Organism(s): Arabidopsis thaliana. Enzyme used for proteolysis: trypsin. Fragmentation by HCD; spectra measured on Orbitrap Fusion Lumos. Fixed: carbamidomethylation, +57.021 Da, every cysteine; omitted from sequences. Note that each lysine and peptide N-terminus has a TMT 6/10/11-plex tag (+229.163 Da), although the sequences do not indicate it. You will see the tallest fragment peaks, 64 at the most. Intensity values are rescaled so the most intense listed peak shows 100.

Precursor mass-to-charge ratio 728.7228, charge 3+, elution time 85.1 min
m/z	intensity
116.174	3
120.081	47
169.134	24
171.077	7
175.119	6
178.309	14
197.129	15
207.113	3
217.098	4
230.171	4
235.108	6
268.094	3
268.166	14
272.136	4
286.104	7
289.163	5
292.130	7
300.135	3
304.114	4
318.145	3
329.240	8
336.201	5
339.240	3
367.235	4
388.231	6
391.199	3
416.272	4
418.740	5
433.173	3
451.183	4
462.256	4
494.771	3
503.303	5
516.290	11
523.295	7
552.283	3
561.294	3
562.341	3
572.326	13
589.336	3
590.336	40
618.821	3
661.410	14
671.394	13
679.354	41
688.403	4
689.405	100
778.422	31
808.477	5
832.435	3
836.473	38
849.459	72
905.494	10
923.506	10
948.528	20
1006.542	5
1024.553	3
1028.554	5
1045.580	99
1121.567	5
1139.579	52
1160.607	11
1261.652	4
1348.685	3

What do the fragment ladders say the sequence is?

For the precursor at m/z 728.7228 in charge state 3+, the neutral mass is 2183.147 Da.

y ladder, read from the C-terminal end, beginning with water plus a proton (19.018):
y1 175.119: +156.101 = R
y2 289.163: +114.044 = N
y3 388.231: +99.068 = V
y4 516.290: +128.059 = Q
y5 679.354: +163.064 = Y
y6 778.422: +99.068 = V
y7 849.459: +71.037 = A
y8 948.528: +99.069 = V
y9 1045.580: +97.052 = P
y10 1160.607: +115.027 = D
y11 1261.652: +101.045 = T
y12 1348.685: +87.033 = S
The gap from the last y ion to the whole peptide (MH+) is 835.47, which corresponds to unidentified residues

From a start of one proton (1.007), the b ions read from the N-terminal end:
b1 329.240: +328.233 = V with the terminal +229.16
b2 416.272: +87.032 = S
b3 503.303: +87.031 = S
b4 590.336: +87.033 = S
b5 689.405: +99.069 = V
b6 836.473: +147.068 = F
b7 923.506: +87.033 = S
b8 1024.553: +101.047 = T
b9 1139.579: +115.026 = D

We match the spectrum to VSSSVFSTDPVAVYQVNR, calculated mass 2183.143 Da.

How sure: firm
Labelled peaks: 120.081 is imm(F) | 169.134 is internal-PV-CO | 175.119 is y1 | 197.129 is internal-PV | 207.113 is internal-FS-CO | 217.098 is internal-FS-H2O | 230.171 is tag ion | 235.108 is internal-FS | 268.166 is internal-PVA | 272.136 is y2-NH3 | 286.104 is internal-STD-H2O | 289.163 is y2 | 292.130 is internal-YQ | 304.114 is internal-STD | 329.240 is b1 | 367.235 is internal-PVAV | 388.231 is y3 | 391.199 is internal-VYQ | 416.272 is b2 | 451.183 is internal-FSTD | 503.303 is b3 | 516.290 is y4 | 523.295 is y9^2+ | 561.294 is y15^3+ | 562.341 is a4 | 572.326 is b4-H2O | 590.336 is b4 | 661.410 is a5 | 671.394 is b5-H2O | 679.354 is y5 | 689.405 is b5 | 778.422 is y6 | 808.477 is a6 | 832.435 is y7-NH3 | 836.473 is b6 | 849.459 is y7 | 905.494 is b7-H2O | 923.506 is b7 | 948.528 is y8 | 1006.542 is b8-H2O | 1024.553 is b8 | 1028.554 is y9-NH3 | 1045.580 is y9 | 1121.567 is b9-H2O | 1139.579 is b9 | 1160.607 is y10 | 1261.652 is y11 | 1348.685 is y12